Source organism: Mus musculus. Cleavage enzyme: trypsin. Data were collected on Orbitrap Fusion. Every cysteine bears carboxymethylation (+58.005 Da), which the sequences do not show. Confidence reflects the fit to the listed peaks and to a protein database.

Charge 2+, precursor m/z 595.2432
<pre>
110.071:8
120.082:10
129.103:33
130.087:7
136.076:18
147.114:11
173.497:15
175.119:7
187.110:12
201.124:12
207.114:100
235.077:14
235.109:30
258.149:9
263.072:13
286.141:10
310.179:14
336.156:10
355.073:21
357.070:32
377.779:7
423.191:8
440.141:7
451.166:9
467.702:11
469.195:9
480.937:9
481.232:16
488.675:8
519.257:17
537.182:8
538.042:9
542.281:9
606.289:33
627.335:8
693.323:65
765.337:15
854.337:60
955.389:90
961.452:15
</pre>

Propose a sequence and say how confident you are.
{"SFTCSSSAEGR": "99%"}

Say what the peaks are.
175.119: y1+, 519.257: y5+, 606.289: y6+, 693.323: y7+, 854.337: y8+, 955.389: y9+, 235.109: b2+, 336.156: b3+, 469.195: y9-H2O++, 207.114: a2+, 235.077: int. TC-CO, 263.072: int. TC, 120.082: immonium F

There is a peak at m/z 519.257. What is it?
Ion: y5+. m/z: 519.257. Corresponds to the last 5 residues (SAEGR), charge 1+.

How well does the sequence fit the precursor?
The m/z should be 595.2431 in theory, so the error is +0.1 ppm.

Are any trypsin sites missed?
There are none.

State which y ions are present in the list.
y1, y5, y6, y7, y8 and y9.